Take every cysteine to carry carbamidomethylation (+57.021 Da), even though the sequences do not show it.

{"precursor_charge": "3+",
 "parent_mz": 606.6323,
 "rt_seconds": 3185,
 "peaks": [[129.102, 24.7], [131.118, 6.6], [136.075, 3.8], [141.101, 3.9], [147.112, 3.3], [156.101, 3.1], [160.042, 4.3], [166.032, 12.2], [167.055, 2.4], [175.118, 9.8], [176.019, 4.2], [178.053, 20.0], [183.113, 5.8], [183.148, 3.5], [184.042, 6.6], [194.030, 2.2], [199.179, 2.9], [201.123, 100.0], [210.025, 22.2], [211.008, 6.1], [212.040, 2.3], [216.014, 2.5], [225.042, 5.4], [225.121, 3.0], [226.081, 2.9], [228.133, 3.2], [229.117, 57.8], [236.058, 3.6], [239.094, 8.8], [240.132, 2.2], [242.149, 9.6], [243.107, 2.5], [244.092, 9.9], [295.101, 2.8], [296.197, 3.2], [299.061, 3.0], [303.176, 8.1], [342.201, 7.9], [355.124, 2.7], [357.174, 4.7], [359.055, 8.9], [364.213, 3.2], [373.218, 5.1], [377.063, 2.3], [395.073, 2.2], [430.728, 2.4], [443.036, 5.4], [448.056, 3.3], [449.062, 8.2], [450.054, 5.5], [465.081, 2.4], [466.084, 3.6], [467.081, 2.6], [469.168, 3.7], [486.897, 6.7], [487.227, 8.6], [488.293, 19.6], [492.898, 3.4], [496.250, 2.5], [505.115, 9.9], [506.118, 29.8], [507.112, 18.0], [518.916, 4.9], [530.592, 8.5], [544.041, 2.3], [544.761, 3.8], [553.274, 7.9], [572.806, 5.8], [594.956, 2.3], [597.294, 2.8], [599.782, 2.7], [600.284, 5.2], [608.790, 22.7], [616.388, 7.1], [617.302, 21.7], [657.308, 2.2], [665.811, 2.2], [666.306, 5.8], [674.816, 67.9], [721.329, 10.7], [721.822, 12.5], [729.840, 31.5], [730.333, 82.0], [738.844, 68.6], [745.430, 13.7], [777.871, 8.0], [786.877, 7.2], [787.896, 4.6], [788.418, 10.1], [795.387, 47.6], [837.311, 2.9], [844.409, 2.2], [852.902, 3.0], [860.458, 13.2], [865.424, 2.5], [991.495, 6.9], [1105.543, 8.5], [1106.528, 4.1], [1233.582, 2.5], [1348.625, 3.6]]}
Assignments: 175.12 = y1, 303.18 = y2, 488.29 = y4, 616.39 = y5, 745.43 = y6, 373.22 = y6++, 860.46 = y7, 430.73 = y7++, 991.50 = y8, 496.25 = y8++, 1105.54 = y9, 553.27 = y9++, 617.30 = y10++, 1348.63 = y11, 674.82 = y11++, 738.84 = y12++, 492.90 = y12+++, 795.39 = y13++, 530.59 = y13+++, 229.12 = b2, 342.20 = b3, 364.21 = y6-H2O++, 544.76 = y9-NH3++, 608.79 = y10-NH3++, 666.31 = y11-NH3++, 729.84 = y12-H2O++, 730.33 = y12-NH3++, 786.88 = y13-NH3++, 201.12 = a2, 242.15 = int IQ, 243.11 = int QN, 244.09 = int QD, 357.17 = int IQD
Peptide candidates:
  DLIQDQNMDEKGKQR, probability 99%
Chemical formula: C73H124N24O28S | Matched intensity: 63% | Bond coverage: 12 of 14 | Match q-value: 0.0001 | Observed mass: 1816.875 Da

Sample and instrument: Organisms in this study: Homo sapiens and Mus musculus. Digestion: trypsin. The spectra were recorded on Q Exactive.